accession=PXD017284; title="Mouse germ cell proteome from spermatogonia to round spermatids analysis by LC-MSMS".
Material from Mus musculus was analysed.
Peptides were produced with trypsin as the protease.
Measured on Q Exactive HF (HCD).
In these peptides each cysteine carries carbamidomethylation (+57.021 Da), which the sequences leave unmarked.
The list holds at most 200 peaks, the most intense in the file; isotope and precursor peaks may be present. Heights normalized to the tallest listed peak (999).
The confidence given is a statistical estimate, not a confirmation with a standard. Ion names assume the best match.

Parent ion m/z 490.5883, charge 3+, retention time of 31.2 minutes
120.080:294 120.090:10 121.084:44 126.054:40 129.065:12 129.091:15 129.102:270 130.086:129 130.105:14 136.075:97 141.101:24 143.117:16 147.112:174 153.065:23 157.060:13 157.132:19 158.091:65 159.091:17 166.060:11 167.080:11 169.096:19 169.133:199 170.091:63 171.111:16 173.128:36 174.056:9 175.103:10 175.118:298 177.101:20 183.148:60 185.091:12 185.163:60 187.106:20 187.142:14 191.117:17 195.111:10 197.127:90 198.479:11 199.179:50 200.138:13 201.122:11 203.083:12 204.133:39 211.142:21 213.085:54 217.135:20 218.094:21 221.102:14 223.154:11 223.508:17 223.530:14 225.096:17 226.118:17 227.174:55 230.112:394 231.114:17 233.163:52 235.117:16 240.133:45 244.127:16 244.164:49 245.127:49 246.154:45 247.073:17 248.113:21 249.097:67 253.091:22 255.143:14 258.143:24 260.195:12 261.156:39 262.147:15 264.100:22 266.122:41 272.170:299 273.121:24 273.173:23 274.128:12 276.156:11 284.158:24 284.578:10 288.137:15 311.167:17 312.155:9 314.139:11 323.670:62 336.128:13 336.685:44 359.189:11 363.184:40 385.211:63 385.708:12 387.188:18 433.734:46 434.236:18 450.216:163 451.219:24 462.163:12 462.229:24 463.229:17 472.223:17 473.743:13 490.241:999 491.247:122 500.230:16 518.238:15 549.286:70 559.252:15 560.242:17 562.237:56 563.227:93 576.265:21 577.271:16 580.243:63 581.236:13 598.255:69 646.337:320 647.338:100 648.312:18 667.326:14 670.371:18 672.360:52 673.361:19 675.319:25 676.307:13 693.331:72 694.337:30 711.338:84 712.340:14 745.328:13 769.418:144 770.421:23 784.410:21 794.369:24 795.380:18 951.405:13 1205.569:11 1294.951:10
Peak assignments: 147.112 = y1 +K, 276.156 = y2 +E, 363.184 = y3 +S, 450.216 = y4 +S, 549.286 = y5 +V, 646.337 = y6 +P, 323.670 = y6(2+), 266.122 = b2 +QH, 598.255 = b6, 711.338 = b7 +L, 129.102 = y1-18, 130.086 = y1-17, 258.143 = y2-18, 248.113 = b2-18, 249.097 = b2-17, 336.128 = b3-17, 580.243 = b6-18, 693.331 = b7-18, 284.158 = int. PVS, 359.189 = int. SGTL, 500.230 = int. PVSSE, 130.105 = y1-18 isotope, 451.219 = y4 isotope, 647.338 = y6 isotope, 694.337 = b7-18 isotope, 712.340 = b7 isotope
First choice: QHSSGTLLPVSSEK
How sure: 99%
Mods: none | Molecular formula: C62H104N18O23 | Monoisotopic mass: 1468.7522 Da | Mass error: -6.2 ppm | Bonds covered: 9 of 13 | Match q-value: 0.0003 | Neutral mass: 1468.743 Da | Residues whose order the peaks leave open: Q1-H2, S3-T6